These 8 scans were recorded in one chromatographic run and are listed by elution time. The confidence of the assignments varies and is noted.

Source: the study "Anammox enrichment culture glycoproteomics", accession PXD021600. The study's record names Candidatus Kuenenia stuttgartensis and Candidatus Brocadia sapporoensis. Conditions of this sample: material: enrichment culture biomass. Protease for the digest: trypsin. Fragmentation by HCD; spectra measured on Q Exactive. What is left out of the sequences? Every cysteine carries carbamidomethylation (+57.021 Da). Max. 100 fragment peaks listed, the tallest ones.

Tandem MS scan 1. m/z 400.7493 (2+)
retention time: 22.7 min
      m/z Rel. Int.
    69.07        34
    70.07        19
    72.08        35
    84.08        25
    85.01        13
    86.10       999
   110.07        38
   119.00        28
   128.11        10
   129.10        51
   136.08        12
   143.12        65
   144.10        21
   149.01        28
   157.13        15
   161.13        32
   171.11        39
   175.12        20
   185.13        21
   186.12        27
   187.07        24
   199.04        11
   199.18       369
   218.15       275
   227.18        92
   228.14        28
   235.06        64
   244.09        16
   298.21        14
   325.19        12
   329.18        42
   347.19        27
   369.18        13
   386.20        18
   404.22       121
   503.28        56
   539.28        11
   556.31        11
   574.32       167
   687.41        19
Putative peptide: none found
Precursor neutral mass: 799.484 Da

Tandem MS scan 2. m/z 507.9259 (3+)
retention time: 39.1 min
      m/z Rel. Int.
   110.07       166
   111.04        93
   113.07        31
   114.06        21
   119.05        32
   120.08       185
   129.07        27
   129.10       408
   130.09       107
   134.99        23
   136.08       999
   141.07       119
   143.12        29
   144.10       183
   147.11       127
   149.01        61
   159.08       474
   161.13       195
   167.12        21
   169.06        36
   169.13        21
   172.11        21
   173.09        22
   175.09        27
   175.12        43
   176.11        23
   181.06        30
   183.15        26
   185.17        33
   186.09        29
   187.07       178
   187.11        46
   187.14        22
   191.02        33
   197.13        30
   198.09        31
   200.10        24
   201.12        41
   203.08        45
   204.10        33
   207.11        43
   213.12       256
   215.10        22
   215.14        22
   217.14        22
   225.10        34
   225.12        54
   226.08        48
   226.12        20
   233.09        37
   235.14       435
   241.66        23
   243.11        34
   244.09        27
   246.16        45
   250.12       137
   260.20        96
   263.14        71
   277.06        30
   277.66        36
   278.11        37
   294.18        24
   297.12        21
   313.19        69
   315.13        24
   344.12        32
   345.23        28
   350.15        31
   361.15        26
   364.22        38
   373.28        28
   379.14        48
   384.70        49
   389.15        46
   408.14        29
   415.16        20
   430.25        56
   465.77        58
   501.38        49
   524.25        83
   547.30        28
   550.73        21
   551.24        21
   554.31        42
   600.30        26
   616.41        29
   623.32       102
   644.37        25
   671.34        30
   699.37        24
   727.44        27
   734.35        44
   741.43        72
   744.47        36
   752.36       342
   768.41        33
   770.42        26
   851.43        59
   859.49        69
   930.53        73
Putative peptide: unassigned
Precursor neutral mass: 1520.756 Da

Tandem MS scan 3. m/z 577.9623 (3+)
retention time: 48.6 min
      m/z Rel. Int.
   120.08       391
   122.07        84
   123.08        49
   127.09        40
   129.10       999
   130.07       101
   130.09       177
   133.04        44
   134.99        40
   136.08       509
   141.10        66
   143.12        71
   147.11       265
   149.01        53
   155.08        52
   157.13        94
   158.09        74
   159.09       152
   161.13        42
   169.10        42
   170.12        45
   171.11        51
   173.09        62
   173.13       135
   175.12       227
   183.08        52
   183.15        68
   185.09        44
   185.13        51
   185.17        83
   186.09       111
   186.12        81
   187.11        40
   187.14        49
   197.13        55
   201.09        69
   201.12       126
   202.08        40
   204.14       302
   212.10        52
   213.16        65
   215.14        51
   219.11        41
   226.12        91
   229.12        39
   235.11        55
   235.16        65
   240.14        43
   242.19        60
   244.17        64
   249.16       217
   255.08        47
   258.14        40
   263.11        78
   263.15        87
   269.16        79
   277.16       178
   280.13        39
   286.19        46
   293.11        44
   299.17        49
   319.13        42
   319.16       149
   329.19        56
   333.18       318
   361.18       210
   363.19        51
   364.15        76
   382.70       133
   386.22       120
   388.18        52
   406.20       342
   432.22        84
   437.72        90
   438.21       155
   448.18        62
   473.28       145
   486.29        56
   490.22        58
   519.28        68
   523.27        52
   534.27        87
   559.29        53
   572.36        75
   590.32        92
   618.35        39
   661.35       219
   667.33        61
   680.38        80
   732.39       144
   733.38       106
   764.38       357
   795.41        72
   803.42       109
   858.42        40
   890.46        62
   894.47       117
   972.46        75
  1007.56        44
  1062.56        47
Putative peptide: LKNSDWNNVAAISN[+0.9840]GK
Probability: 99%
Other contenders: none
Cleavages seen: 10 of 15
Precursor neutral mass: 1730.865 Da
Peak labels: 129.10 = y_1-H2O; 130.09 = y_1-NH3; 147.11 = y_1; 159.09 = W immonium; 186.12 = y_2-H2O; 187.11 = y_2-NH3; 204.14 = y_2; 242.19 = b_2; 319.16 = y_3; 388.18 = y_4-H2O; 406.20 = y_4; 519.28 = y_5; 590.32 = y_6; 661.35 = y_7; 858.42 = b_7; 972.46 = b_8

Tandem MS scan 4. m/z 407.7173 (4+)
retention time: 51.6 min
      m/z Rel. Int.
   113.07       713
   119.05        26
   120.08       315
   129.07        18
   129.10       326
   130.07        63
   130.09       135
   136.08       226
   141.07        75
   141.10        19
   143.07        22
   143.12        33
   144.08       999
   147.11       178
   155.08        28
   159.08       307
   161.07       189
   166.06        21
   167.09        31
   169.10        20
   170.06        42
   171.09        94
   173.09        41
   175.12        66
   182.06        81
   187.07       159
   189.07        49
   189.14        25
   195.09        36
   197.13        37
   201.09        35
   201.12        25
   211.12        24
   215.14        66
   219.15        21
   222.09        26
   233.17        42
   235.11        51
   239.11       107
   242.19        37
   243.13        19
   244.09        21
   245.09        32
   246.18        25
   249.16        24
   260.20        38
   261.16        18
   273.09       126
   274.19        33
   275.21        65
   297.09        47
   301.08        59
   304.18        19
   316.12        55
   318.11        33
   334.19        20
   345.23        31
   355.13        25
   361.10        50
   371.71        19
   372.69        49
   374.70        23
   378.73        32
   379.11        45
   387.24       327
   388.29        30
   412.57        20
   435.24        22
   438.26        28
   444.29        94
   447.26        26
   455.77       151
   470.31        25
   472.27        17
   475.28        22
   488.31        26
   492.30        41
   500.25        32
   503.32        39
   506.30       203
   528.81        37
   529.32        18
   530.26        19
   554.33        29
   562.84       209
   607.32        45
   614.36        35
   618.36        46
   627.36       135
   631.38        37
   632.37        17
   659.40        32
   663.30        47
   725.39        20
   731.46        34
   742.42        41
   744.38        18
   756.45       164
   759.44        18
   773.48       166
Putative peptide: GMDAELTHPAIFR[+14.0157]R
Probability: 85%
Other contenders: none
Cleavages seen: 7 of 13
Precursor neutral mass: 1626.840 Da
Peak labels: 120.08 = F immonium; 161.07 = a_2; 175.12 = y_1; 189.07 = b_2; 304.18 = y_7+++; 316.12 = internal-DAE; 318.11 = internal-MDA; 378.73 = y_6-NH3++; 387.24 = y_6++; 447.26 = y_7-NH3++; 455.77 = y_7++; 475.28 = y_3-NH3; 506.30 = y_8++; 554.33 = y_9-NH3++; 562.84 = y_9++; 618.36 = y_10-H2O++; 627.36 = y_10++; 659.40 = y_5-NH3; 756.45 = y_6-NH3; 773.48 = y_6

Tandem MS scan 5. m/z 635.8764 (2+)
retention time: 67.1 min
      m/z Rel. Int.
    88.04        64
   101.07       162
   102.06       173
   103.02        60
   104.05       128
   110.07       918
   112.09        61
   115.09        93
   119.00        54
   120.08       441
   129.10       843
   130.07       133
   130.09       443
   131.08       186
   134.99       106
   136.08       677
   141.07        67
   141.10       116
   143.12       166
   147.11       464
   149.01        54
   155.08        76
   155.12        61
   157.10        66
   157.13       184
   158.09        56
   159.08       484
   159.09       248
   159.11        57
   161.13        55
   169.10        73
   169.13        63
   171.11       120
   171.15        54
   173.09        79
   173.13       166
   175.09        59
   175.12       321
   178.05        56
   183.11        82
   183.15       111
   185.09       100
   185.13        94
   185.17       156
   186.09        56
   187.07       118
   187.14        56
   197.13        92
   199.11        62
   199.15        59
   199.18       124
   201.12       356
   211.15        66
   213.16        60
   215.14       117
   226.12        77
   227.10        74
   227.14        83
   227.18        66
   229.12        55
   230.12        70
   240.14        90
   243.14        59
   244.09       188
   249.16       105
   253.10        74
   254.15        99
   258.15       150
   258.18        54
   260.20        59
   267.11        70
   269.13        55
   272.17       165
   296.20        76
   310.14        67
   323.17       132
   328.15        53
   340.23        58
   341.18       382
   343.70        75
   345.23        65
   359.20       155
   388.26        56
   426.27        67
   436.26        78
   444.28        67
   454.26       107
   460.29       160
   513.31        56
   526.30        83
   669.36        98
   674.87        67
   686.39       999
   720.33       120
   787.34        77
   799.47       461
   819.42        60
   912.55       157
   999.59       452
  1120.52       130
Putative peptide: not identified
Precursor neutral mass: 1269.738 Da

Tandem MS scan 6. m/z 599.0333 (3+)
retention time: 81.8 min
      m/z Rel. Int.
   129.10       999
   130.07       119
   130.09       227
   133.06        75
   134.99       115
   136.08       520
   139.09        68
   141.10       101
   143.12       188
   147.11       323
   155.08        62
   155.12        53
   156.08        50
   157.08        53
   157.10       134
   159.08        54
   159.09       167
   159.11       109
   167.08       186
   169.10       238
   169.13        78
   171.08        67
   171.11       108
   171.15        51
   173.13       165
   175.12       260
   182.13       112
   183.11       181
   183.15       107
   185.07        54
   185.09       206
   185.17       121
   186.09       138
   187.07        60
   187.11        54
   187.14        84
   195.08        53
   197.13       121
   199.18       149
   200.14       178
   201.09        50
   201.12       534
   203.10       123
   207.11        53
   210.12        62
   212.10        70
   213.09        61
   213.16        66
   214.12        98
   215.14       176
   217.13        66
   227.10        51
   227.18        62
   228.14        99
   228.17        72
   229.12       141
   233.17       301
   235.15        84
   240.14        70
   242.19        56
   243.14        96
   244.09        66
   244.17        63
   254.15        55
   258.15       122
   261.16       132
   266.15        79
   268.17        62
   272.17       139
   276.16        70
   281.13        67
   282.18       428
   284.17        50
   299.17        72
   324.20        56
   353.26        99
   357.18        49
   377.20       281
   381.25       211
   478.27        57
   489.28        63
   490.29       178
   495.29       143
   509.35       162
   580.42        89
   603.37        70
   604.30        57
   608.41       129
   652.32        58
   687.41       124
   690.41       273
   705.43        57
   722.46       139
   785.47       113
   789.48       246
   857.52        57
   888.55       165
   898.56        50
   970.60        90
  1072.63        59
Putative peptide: KVPALVNPSVVSLITEK selected as M+1
Probability: 99%
Other contenders: none
Cleavages seen: 12 of 16
Precursor neutral mass: 1794.078 Da (M+1 peak)
Peak labels: 129.10 = y_1-H2O; 130.09 = y_1-NH3; 147.11 = y_1; 228.17 = b_2; 258.15 = y_2-H2O; 276.16 = y_2; 377.20 = y_3; 490.29 = y_4; 509.35 = b_5; 580.42 = a_6; 603.37 = y_5; 608.41 = b_6; 690.41 = y_6; 705.43 = b_7-NH3; 722.46 = b_7; 789.48 = y_7; 888.55 = y_8; 1072.63 = y_10

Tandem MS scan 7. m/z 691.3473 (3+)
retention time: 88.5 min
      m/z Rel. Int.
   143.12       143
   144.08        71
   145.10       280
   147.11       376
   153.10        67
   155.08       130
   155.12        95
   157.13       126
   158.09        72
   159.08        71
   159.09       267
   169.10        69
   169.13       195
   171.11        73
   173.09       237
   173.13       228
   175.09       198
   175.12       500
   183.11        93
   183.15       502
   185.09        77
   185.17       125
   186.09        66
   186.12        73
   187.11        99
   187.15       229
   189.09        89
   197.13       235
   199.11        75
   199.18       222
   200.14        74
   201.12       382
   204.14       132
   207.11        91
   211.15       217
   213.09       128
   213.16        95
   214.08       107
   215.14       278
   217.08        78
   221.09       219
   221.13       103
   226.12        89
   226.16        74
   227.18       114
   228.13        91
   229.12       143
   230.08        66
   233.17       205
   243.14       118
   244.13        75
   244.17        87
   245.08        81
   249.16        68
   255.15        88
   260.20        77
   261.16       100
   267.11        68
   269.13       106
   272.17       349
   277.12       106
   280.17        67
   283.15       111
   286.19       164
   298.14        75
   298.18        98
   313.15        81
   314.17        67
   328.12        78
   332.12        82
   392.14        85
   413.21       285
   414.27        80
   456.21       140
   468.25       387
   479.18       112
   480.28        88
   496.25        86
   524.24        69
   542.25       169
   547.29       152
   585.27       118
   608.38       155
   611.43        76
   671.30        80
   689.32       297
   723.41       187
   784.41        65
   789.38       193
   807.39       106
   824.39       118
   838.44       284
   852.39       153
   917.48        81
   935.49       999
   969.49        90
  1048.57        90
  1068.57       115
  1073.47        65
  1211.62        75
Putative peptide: ATPLSDEFYLPN[+0.9840]DKFSVK
Probability: 99%
Other contenders: none
Cleavages seen: 8 of 17
Precursor neutral mass: 2071.020 Da
Peak labels: 145.10 = a_2; 147.11 = y_1; 155.08 = b_2-H2O; 173.09 = b_2; 280.17 = internal-PLS-H2O; 298.18 = internal-PLS; 328.12 = internal-PN[+0.9840]D; 392.14 = internal-DEF; 413.21 = internal-PLSD; 456.21 = internal-PN[+0.9840]DK; 468.25 = y_8++; 479.18 = internal-SDEF; 480.28 = y_4; 542.25 = internal-PLSDE; 608.38 = y_5; 689.32 = internal-PLSDEF; 723.41 = y_6; 838.44 = y_7; 917.48 = y_8-H2O; 935.49 = y_8; 1048.57 = y_9

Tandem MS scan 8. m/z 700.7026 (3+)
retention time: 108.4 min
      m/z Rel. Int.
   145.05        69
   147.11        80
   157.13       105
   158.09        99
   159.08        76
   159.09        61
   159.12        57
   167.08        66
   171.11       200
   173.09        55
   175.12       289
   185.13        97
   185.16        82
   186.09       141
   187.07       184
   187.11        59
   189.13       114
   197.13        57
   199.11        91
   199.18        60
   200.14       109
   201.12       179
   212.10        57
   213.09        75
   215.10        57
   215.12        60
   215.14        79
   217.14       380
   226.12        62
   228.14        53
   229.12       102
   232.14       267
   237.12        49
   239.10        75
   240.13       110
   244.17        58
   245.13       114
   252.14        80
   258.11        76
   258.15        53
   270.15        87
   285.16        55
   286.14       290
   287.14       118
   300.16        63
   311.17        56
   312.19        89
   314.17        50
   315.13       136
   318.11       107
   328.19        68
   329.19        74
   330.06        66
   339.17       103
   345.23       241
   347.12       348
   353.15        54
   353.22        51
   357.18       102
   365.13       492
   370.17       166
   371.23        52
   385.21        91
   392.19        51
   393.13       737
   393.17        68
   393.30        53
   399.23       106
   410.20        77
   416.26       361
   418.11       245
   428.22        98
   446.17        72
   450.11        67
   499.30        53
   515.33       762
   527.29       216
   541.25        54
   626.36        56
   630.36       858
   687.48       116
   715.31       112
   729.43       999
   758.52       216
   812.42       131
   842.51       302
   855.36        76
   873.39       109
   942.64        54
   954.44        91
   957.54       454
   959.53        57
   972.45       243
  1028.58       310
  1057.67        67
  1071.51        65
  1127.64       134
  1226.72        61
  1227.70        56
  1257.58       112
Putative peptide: GAGEMPTASAVVADIVDVALGR selected as M+1
Probability: 99%
Other contenders: none
Cleavages seen: 16 of 21
Precursor neutral mass: 2099.086 Da (M+1 peak)
Peak labels: 157.13 = internal-AL-CO; 158.09 = a_3; 159.08 = internal-AS; 171.11 = internal-AV; 173.09 = internal-TA; 175.12 = y_1; 185.13 = internal-AL; 186.09 = b_3; 187.07 = internal-GE; 187.11 = internal-VD-CO; 199.11 = internal-PT; 201.12 = internal-DI-CO; 215.10 = internal-VD; 229.12 = internal-DI; 232.14 = y_2; 240.13 = internal-SAV-H2O; 252.14 = internal-PTA-H2O; 258.11 = internal-AGE; 258.15 = internal-SAV; 270.15 = internal-PTA; 286.14 = internal-VAD; 287.14 = a_4; 300.16 = internal-ADI; 314.17 = internal-VDV; 315.13 = b_4; 318.11 = internal-GEM; 345.23 = y_3; 357.18 = internal-PTAS; 385.21 = internal-VVAD; 399.23 = internal-VADI; 416.26 = y_4; 428.22 = internal-PTASA; 446.17 = b_5; 515.33 = y_5; 527.29 = internal-PTASAV; 630.36 = y_6; 715.31 = b_8; 729.43 = y_7; 842.51 = y_8; 873.39 = b_10; 954.44 = b_11-H2O; 957.54 = y_9; 972.45 = b_11; 1028.58 = y_10; 1071.51 = b_12; 1127.64 = y_11; 1226.72 = y_12; 1257.58 = b_14